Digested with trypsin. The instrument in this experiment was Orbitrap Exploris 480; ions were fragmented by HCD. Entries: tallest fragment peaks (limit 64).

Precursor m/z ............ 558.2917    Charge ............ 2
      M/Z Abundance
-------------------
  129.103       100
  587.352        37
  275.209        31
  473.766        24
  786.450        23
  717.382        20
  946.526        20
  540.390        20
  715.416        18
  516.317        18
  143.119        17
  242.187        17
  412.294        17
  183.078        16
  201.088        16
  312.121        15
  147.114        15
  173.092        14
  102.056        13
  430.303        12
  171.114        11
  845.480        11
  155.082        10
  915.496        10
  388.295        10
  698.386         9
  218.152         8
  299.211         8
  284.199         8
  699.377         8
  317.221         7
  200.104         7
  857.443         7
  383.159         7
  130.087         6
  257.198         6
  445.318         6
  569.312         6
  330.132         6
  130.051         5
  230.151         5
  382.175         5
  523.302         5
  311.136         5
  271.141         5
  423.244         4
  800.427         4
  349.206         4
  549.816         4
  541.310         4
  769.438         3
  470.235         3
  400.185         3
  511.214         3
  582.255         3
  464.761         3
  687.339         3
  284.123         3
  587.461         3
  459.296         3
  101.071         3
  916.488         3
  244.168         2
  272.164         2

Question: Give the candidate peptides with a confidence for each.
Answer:
- EAEAQAAQVAK 99%

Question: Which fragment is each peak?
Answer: 147.114 = y1, 218.152 = y2, 317.221 = y3, 516.317 = y5, 587.352 = y6, 715.416 = y7, 786.450 = y8, 915.496 = y9, 201.088 = b2, 330.132 = b3, 129.103 = y1-H2O, 130.087 = y1-NH3, 299.211 = y3-H2O, 698.386 = y7-NH3, 183.078 = b2-H2O, 312.121 = b3-H2O, 383.159 = b4-H2O, 511.214 = b5-H2O, 582.255 = b6-H2O, 102.056 = a1, 173.092 = a2, 271.141 = internal-AQA, 400.185 = internal-AEAQ, 101.071 = Imm-Q

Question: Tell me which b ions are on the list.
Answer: b2 and b3.

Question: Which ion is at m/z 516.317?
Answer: The ion at m/z 516.317 is y5, corresponding to the last 5 residues (AQVAK), charge 1+.

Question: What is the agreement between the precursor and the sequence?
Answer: theoretical_mz=558.2882; error=+6.3 ppm.

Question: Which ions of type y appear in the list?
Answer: y1, y2, y3, y5, y6, y7, y8 and y9.